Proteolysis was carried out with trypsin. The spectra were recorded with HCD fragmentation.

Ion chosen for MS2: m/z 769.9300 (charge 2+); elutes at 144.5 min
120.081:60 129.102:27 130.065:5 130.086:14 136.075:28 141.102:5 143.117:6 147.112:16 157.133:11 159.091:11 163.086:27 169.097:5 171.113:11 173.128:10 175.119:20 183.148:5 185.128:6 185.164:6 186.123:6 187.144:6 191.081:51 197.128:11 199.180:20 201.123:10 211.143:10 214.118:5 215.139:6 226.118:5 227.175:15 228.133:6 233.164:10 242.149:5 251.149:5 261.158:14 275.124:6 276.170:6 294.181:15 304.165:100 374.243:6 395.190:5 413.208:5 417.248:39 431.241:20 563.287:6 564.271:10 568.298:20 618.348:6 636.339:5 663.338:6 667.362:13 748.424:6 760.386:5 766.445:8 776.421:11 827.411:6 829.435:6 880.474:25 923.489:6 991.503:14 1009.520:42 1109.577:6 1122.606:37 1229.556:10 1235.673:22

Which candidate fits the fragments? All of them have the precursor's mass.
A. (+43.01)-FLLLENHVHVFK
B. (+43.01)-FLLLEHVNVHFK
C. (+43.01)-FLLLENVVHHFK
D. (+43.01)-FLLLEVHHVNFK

C, namely (+43.01)-FLLLENVVHHFK. Series b and y, matched ions: 11 for A, 11 for B, 13 for C and 10 for D.

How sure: good, 90%
Peaks accounted for: imm F at 120.08, y1-H2O at 129.10, y1-NH3 at 130.09, y1 at 147.11, a1 at 163.09, internal NV-CO at 186.12, b1 at 191.08, internal LL-CO at 199.18, internal NV at 214.12, internal LL at 227.18, internal HH at 275.12, a2 at 276.17, y2 at 294.18, b2 at 304.17, b3 at 417.25, y3 at 431.24, y4 at 568.30, y10²⁺ at 618.35, y5 at 667.36, y7 at 880.47, y8-H2O at 991.50, y8 at 1009.52, y9 at 1122.61, y10 at 1235.67